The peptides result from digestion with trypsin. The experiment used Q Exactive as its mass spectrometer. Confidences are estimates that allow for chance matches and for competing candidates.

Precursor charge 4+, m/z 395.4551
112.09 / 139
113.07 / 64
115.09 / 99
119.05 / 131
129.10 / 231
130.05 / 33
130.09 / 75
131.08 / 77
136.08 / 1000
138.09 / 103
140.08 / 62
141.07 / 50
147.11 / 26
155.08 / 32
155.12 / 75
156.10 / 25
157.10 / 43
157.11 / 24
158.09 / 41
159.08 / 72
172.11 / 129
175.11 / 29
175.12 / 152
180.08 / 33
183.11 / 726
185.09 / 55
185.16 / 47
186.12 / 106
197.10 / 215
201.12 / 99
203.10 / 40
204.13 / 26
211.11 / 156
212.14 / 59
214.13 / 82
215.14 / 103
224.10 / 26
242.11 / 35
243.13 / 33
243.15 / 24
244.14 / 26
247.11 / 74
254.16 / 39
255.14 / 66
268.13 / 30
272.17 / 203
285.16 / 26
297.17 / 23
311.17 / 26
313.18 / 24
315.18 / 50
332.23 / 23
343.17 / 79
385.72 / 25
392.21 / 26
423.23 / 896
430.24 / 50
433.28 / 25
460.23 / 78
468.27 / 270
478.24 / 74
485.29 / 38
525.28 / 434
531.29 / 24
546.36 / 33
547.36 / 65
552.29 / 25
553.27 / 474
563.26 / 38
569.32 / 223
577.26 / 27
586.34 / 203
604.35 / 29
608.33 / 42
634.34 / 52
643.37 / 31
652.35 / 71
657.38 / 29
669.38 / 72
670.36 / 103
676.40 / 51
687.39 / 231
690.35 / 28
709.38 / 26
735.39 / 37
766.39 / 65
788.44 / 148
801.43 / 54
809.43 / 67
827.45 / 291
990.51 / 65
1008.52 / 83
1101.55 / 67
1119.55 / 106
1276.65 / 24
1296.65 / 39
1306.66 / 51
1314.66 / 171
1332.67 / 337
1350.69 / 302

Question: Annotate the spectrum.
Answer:
175.12	y1 +R
272.17	y2 +P
485.29	y4 +GR
243.15	y4^2+
586.34	y5 +T
687.39	y6 +T
788.44	y7 +T
423.23	y8^2+ +G
1008.52	y9 +Y
1350.69	y12 +GRE
157.11	y1-H2O
158.09	y1-NH3
254.16	y2-H2O
255.14	y2-NH3
468.27	y4-NH3
569.32	y5-NH3
285.16	y5-NH3^2+
669.38	y6-H2O
670.36	y6-NH3
385.72	y7-H2O^2+
827.45	y8-H2O
990.51	y9-H2O
1119.55	y10-H2O
1276.65	y11-NH3
1332.67	y12-H2O
211.11	b2-H2O
553.27	b5-H2O
201.12	a2
129.10	int VG-CO
131.08	int GT-CO
141.07	int GT-H2O
157.10	int VG
159.08	int GT
175.11	int TT-CO
185.09	int TT-H2O
203.10	int TT
297.17	int TGR-H2O
315.18	int TGR
343.17	int GRE
112.09	imm(R-NH3)
136.08	imm(Y)

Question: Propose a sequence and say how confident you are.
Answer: EVGREYGTTTGRPR - 0.99